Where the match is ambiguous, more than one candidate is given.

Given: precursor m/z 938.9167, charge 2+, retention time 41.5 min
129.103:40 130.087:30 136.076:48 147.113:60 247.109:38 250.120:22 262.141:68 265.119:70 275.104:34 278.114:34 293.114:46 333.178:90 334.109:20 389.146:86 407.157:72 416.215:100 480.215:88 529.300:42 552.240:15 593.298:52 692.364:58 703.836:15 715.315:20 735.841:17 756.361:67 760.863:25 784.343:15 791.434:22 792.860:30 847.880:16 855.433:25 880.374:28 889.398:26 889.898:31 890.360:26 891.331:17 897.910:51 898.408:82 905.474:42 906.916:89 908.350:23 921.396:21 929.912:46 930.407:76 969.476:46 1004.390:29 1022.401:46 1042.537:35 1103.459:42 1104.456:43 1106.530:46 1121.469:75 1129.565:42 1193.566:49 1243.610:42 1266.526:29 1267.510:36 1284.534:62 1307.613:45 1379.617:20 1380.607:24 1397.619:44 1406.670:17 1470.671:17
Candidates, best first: {"EYNYNSHNVYIM(ox)ADK": "confident, 99%"}
Modifications: oxidation on M12
Calculated monoisotopic mass: 1875.8098 Da
Precursor error: +4.8 ppm
Explained intensity: 85%
Bonds covered: 13 of 14
From protein: Green fluorescent protein (GFP, P42212)
Organism: Aequorea victoria
Order taken from the database: E1-Y2
Ion assignments:
129.103 40 y1-H2O
130.087 30 y1-NH3
136.076 48 immonium Y
147.113 60 y1
247.109 38 none
250.120 22 internal-YN-CO
262.141 68 y2
265.119 70 a2
275.104 34 b2-H2O
278.114 34 internal-YN
293.114 46 b2
333.178 90 y3
334.109 20 internal-M(ox)AD
389.146 86 b3-H2O
407.157 72 b3
416.215 100 y4-CH4SO
480.215 88 y4
529.300 42 y5-CH4SO
552.240 15 none
593.298 52 y5
692.364 58 y6-CH4SO
703.836 15 none
715.315 20 none
735.841 17 y12 2+
756.361 67 y6
760.863 25 y13-CH4SO 2+
784.343 15 y13-NH3 2+
791.434 22 y7-CH4SO
792.860 30 y13 2+
847.880 16 none
855.433 25 y7
880.374 28 none
889.398 26 none
889.898 31 none
890.360 26 none
891.331 17 b7-NH3
897.910 51 none
898.408 82 none
905.474 42 y8-CH4SO
906.916 89 precursor-CH4SO 2+
908.350 23 b7
921.396 21 none
929.912 46 precursor-H2O 2+
930.407 76 precursor-NH3 2+
969.476 46 y8
1004.390 29 b8-H2O
1022.401 46 b8
1042.537 35 y9-CH4SO
1103.459 42 b9-H2O
1104.456 43 b9-H2O isotope
1106.530 46 y9
1121.469 75 b9
1129.565 42 y10-CH4SO
1193.566 49 y10
1243.610 42 y11-CH4SO
1266.526 29 b10-H2O
1267.510 36 b10-NH3
1284.534 62 b10
1307.613 45 y11
1379.617 20 b11-H2O
1380.607 24 none
1397.619 44 b11
1406.670 17 y12-CH4SO
1470.671 17 y12

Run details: Source organism: Homo sapiens. Experimental condition: strain: HEK293T; material: cells; genotype: overexpression of Flag-tagged human RIPK1; treatment: anti-Flag pull-down of Flag-RIPK1; extract: anti-Flag immunoprecipitate, in-gel tryptic digest. Proteins were cut into peptides with trypsin. Fragmentation was carried out by HCD, with Orbitrap Fusion as the instrument.